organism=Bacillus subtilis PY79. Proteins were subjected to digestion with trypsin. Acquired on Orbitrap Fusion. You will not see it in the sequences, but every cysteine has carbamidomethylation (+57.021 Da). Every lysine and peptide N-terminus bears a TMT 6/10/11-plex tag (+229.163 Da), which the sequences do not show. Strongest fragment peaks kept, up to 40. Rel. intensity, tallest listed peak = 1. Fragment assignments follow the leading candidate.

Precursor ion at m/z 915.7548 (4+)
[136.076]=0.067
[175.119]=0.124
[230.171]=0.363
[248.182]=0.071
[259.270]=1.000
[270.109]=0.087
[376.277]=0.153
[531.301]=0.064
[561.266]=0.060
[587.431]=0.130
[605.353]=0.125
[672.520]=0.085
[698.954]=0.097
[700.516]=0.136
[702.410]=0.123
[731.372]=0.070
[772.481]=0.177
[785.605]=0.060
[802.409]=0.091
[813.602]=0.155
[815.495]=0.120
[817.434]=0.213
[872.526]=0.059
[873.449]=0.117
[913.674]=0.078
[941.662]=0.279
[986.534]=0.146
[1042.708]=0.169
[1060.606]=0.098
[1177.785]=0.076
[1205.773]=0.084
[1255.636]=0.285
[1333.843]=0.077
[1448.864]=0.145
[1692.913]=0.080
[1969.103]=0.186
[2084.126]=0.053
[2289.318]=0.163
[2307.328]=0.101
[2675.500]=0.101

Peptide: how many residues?
28 residues in total.

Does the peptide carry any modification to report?
No, there is none to report.

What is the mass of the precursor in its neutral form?
Neutral mass = 4 × (m/z − 1.00728) = 3658.990 Da.

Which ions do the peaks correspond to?
y1 +R at 175.119; y5 at 561.266; y7 +AV at 731.372; y8 +A at 802.409; y9 +A at 873.449; y10 +I at 986.534; y13 +PGD at 1255.636; y18 at 1969.103; b1 +K at 587.431; b2 +I at 700.516; b3 +I at 813.602; b4 +Q at 941.662; b5 +T at 1042.708; b6 +Y at 1205.773; b7 +Q at 1333.843; b8 +D at 1448.864; b14-17 at 2289.318; a2 at 672.520; a3 at 785.605; a6 at 1177.785; int. PGD at 270.109; Y immonium at 136.076; whole tag at 230.171

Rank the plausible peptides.
KIIQTYQDENGKLSVPGDIAAAVAEADR
Probability correct: 0.90
Alternatives: none

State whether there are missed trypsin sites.
2, C-terminal to K1 and K12.

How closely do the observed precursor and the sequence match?
We calculate m/z 915.7607, so the error is -6.5 ppm.

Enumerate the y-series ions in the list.
y1, y5, y7, y8, y9, y10, y13 and y18.